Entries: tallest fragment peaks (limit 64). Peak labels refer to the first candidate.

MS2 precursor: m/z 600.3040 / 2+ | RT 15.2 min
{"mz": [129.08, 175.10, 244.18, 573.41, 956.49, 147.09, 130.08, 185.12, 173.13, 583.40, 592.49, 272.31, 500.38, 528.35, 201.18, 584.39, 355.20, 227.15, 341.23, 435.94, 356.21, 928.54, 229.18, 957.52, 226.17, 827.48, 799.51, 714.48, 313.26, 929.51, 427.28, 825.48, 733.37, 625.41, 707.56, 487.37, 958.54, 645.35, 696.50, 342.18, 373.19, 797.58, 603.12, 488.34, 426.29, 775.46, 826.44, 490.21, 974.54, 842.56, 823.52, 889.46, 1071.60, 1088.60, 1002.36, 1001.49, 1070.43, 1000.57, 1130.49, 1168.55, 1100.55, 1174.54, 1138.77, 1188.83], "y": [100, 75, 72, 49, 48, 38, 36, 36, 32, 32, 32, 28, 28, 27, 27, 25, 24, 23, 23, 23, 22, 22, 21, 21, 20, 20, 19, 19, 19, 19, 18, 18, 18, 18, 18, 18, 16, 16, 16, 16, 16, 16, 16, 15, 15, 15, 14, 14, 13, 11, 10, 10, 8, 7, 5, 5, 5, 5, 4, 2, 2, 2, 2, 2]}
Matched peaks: 175.10 -> y1; 272.31 -> y2; 373.19 -> y3; 603.12 -> y5; 1071.60 -> y10; 827.48 -> b8; 928.54 -> b9; 355.20 -> y3-H2O; 229.18 -> a2
Peptide: QKVGPSDDTPR, near certain
Modifications: none
Molecular formula: C49H82N16O19
Error: -0.6 ppm
Matched intensity: 17%
Backbone bonds with an ion: 5 of 10
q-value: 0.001
Source protein: Phosphoinositide 3-kinase regulatory subunit 4 (Pik3r4, Q8VD65)
Residues: 1308-1318
Taxon: Mus musculus
Neutral mass: 1198.593 Da
Residues the ladder does not order: K2-S6

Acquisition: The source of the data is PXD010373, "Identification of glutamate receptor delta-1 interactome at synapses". Sample origin: Mus musculus. The study maps proteins that bind the glutamate receptor delta-1 (GluD1) at developing synapses, to explain how it organises inhibitory synapses. GluD1 was immunoprecipitated from synaptic membrane fractions of postnatal day 15 mouse brains in three independent replicates, each compared with a control pull-down using total rabbit IgG. The sample: strain: Swiss; material: brain synaptic membrane fraction; time: postnatal day 15; extract: immunoprecipitation, on-bead tryptic digest. Protease: trypsin. Setup: Orbitrap Fusion Lumos, HCD. MS2 resolution: low (0.5 m/z tolerance).